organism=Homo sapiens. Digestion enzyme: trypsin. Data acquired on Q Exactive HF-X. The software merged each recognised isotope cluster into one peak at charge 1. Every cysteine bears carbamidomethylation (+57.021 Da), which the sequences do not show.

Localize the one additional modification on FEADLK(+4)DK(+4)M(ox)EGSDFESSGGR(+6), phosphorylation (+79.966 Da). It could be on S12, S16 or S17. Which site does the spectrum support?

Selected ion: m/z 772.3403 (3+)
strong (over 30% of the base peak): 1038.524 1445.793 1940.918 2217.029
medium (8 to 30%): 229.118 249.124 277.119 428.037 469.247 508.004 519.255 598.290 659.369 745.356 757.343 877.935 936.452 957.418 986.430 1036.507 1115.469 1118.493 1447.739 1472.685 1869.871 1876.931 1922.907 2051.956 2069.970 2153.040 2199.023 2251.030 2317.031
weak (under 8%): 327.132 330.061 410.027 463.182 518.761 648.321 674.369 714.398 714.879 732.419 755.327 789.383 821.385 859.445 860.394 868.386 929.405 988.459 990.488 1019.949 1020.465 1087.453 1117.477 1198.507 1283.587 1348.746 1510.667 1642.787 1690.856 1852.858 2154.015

The ions y5 at 469.247, y6 at 598.290 and y7 at 745.356 fit S12 and not S16. The observation of y5 at 469.247, y6 at 598.290 and y7 at 745.356 is consistent with S12 and inconsistent with S17. S12 is the site: FEADLK(+4)DK(+4)M(ox)EGS(ph)DFESSGGR(+6).

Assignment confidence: very strong, 99%
Matched peaks:
| m/z | ion |
|---|---|
| 249.12 | a2 |
| 277.12 | b2 |
| 463.18 | b4 |
| 469.25 | y5 |
| 598.29 | y6 |
| 745.36 | y7 |
| 755.33 | y14-H3PO4 2+ |
| 821.39 | y15-H3PO4 2+ |
| 860.39 | y8 |
| 877.94 | y16-H3PO4 2+ |
| 929.41 | y9-H3PO4 |
| 986.43 | y10-H3PO4 |
| 1019.95 | y18 2+ |
| 1115.47 | y11-H3PO4 |
| 1472.69 | b13-H3PO4 |
| 1852.86 | y16 |
| 1869.87 | y17-H3PO4 |
| 1940.92 | y18-H3PO4 |
| 2069.97 | y19-H3PO4 |